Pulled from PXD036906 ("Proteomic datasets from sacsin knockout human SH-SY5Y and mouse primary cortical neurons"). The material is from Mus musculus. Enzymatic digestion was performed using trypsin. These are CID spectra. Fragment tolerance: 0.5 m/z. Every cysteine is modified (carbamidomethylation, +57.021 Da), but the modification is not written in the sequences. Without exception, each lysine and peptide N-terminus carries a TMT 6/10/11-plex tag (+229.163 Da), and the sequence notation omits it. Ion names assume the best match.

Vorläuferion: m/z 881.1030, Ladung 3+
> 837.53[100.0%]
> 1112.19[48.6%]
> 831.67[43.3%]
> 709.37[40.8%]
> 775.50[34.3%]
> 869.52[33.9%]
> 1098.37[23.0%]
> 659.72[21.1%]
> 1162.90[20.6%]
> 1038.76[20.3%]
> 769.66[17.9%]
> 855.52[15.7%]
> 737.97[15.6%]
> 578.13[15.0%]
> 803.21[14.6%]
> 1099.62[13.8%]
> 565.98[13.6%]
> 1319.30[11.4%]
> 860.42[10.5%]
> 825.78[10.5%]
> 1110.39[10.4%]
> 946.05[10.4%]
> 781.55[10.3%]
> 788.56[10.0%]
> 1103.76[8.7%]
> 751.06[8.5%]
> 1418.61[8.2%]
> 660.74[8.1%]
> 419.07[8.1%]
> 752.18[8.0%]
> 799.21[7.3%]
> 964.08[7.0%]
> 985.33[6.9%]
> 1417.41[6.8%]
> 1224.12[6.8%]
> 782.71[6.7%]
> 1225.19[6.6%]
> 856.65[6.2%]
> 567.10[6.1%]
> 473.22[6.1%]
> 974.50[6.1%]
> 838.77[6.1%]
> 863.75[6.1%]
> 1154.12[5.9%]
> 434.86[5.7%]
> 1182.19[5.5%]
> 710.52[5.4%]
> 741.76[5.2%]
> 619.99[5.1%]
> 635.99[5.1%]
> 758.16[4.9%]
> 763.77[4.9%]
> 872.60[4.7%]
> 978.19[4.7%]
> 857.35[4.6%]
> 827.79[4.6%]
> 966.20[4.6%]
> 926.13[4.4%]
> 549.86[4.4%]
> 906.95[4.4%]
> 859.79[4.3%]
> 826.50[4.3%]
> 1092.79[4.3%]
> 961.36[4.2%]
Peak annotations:
* 419.07 = y4
* 985.33 = b7
* 1098.37 = b8
* 709.37 = b11++
* 737.97 = b12++
* 781.55 = b13++
* 946.05 = b16++
* 974.50 = b17++
* 1038.76 = b18++
* 1112.19 = b19++
* 1162.90 = b20++
* 1182.19 = b21-H2O++
Candidate peptides:
1. NANDLLDIGYVGSNSQGQFTGEL, probability 90%
Mods: only the fixed ones
Calculated monoisotopic mass: 2640.2870 Da
Mass error: +0.1 ppm
Intensity explained: 27%
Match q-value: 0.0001
Protein: Roundabout guidance receptor 2 (Robo2, E9Q6A0)
Taxon: Mus musculus
Precursor neutral mass: 2640.287 Da